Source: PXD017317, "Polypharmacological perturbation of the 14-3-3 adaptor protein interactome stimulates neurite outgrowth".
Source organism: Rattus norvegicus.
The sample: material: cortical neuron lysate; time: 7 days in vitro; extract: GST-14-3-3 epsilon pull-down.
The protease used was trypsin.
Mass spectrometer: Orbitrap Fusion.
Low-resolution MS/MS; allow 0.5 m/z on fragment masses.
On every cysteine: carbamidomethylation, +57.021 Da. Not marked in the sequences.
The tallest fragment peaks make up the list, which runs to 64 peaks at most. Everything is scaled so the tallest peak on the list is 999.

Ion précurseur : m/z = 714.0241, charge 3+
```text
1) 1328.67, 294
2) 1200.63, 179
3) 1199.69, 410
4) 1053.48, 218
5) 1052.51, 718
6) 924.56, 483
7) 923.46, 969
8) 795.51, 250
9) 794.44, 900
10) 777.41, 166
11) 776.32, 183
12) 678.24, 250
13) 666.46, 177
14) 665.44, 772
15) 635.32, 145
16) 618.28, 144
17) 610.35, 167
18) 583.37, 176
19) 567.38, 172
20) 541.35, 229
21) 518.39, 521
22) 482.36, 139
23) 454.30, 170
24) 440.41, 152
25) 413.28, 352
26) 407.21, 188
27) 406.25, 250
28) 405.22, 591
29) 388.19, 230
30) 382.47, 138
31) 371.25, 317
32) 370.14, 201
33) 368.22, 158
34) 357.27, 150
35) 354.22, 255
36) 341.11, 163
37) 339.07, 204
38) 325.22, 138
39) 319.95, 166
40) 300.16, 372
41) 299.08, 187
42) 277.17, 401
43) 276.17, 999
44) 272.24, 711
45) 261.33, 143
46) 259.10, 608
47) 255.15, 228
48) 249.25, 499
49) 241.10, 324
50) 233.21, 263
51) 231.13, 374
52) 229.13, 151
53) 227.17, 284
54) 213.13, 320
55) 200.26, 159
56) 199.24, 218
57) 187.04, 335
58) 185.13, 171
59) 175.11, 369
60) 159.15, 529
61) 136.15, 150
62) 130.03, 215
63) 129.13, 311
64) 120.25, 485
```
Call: WLLATAGVEFEEEFLETR - almost certain, 99%
Modified residues: none
Monoisotopic mass: 2139.0524 Da
Precursor mass error: -0.9 ppm
Intensity explained: 54%
Backbone bonds with an ion: 12 of 17
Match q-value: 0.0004
Neutral mass: 2139.050 Da
Residues whose order the peaks leave open: W1-L2, A4-G7, V8-E9
Fragment assignments: 120.25 (Imm-F); 159.15 (Imm-W); 175.11 (y_1); 272.24 (a_2); 276.17 (y_2); 300.16 (b_2); 357.27 (b_7++); 388.19 (y_3-NH3); 405.22 (y_3); 413.28 (b_3); 518.39 (y_4); 567.38 (b_5-H2O); 665.44 (y_5); 666.46 (y_5 iso1); 776.32 (y_6-H2O); 794.44 (y_6); 795.51 (y_6 iso1); 923.46 (y_7); 924.56 (y_7 iso1); 1052.51 (y_8); 1053.48 (y_8 iso1); 1199.69 (y_9); 1200.63 (y_9 iso1); 1328.67 (y_10 or b_12-H2O)